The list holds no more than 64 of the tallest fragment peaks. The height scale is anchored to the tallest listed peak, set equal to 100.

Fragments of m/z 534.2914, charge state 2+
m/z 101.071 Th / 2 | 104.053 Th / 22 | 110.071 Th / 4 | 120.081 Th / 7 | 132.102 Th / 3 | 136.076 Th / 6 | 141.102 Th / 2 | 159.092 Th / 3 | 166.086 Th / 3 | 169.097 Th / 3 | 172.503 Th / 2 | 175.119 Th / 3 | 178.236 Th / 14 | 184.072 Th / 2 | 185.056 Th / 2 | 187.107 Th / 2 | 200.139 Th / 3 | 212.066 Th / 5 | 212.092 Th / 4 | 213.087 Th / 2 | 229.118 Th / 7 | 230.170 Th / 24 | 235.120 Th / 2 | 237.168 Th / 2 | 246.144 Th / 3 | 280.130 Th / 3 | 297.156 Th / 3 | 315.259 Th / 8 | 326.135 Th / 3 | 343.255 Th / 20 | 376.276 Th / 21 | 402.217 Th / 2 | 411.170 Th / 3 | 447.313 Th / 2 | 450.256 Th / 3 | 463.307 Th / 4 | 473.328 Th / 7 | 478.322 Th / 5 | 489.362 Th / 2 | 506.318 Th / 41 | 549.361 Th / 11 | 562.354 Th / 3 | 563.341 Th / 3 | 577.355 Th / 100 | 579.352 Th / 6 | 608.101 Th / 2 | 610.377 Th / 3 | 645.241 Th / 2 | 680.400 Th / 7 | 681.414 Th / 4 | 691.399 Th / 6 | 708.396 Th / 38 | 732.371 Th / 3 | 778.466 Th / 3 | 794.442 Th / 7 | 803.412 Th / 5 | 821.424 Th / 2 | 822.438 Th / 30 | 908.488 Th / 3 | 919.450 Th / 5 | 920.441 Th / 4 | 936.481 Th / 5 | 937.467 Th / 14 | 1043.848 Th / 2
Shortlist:
1. (tmt)-LYAMNNI [0.99]
Formula: C45[13C]4H79N10[15N]O13S | Calculated monoisotopic mass: 1066.5684 Da | Precursor error: -0.1 ppm | Share of listed intensity explained: 65% | Cleavages seen: 6 of 6 | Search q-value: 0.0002 | Protein's organism: Felis catus | Residues whose order the peaks leave open: none
Ion assignments: {"y1": 132.10, "y2": 246.14, "b1": 343.26, "b2": 506.32, "b3": 577.36, "b4": 708.40, "b5": 822.44, "b6": 936.48, "y2-NH3": 229.12, "b6-NH3": 919.45, "a1": 315.26, "a2": 478.32, "a3": 549.36, "a4": 680.40, "a5": 794.44, "a6": 908.49, "imm M": 104.05, "imm Y": 136.08, "whole tag": 230.17}
Likely also present: (tmt)-YGIQMPAFSK(tmt), charge 3, m/z 533.97; its peaks: y1 376.28, b2 450.26, y2 463.31, b3 563.34, y3 610.38, y4 681.41, b4 691.40, y5 778.47

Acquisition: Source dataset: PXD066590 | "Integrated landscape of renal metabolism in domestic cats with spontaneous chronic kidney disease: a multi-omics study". Organism of origin: Felis catus. Sample details: material: kidney medulla. The proteins had been digested by trypsin. Spectrometer: Orbitrap Fusion Lumos.